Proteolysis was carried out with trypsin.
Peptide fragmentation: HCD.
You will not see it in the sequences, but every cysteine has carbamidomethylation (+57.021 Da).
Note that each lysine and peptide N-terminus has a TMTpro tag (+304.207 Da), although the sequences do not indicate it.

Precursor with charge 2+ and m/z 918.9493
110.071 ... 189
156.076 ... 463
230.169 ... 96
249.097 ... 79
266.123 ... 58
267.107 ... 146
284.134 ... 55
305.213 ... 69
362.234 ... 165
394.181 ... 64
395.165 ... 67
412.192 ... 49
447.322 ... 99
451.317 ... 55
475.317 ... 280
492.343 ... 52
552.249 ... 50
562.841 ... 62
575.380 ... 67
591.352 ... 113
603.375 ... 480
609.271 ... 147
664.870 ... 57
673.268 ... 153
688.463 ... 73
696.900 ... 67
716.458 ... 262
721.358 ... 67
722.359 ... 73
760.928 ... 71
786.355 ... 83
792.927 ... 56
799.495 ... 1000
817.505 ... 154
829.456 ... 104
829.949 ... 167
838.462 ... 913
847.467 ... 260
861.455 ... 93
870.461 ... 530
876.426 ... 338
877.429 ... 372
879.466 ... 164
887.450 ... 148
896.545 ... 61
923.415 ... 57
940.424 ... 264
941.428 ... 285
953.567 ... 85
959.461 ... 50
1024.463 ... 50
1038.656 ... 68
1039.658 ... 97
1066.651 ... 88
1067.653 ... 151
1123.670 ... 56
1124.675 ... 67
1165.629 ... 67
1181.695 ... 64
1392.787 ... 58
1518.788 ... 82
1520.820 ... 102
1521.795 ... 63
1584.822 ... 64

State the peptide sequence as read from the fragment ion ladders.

A precursor at m/z 918.9493 with charge 2+ means a neutral mass of 1835.884 Da.

y ladder, starting at 19.018 for water plus a proton, read from the C-terminus:
y1 156.076: +137.058 = H
y2 284.134: +128.058 = Q
y3 412.192: +128.058 = Q
y 673.268: +261.076 = a gap consistent with C(+57.02) + T, or M(+15.99) + N
y 786.355: +113.087 = L/I
y 940.424: +154.069 = a gap consistent with G + P
Subtract the last y ion from the whole peptide (MH+): 896.47 = an unresolved gap

b-ion ladder, read starting at the N-terminus, from a single proton (1.007):
b1 362.234: +361.227 = G with the terminal +304.21
b2 475.317: +113.083 = L/I
b3 603.375: +128.058 = Q
b4 716.458: +113.083 = L/I

Between the cleavages of b 716.458 and y 940.424, by the precursor mass: 181.02 = T(+79.97)

These steps get as far as GLQLT(ph)[gap 154.069]L[gap 261.076]QQH, leaving the gaps open. Mass does not tell L from I, so L stands for either.

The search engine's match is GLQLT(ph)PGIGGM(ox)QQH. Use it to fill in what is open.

154.069: PG, 154.074 by calculation
261.076: GGM(ox), 261.078 by calculation
Its calculated mass is 1835.893 Da, and the precursor gives 1835.884.

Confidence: 99%
Peak identities:
799.495	b5-H3PO4+
603.375	b3+
156.076	y1+
877.429	y9-CH4SO+ iso1
876.426	y9-CH4SO+
941.428	y9+ iso1
475.317	b2+
940.424	y9+
716.458	b4+
110.071	imm. H
362.234	b1+
879.466	b5-H2O+
673.268	y6+
609.271	y6-CH4SO+
267.107	y2-NH3+
447.322	a2+
1066.651	b8-H3PO4+
953.567	b7-H3PO4+
786.355	y7+
722.359	y7-CH4SO+
688.463	a4+
305.213	cleaved tag
1124.675	b9-H3PO4+ iso1
575.380	a3+
395.165	y3-NH3+
394.181	y3-H2O+
896.545	b6-H3PO4+
266.123	y2-H2O+
1123.670	b9-H3PO4+
284.134	y2+
552.249	y5-CH4SO+
412.192	y3+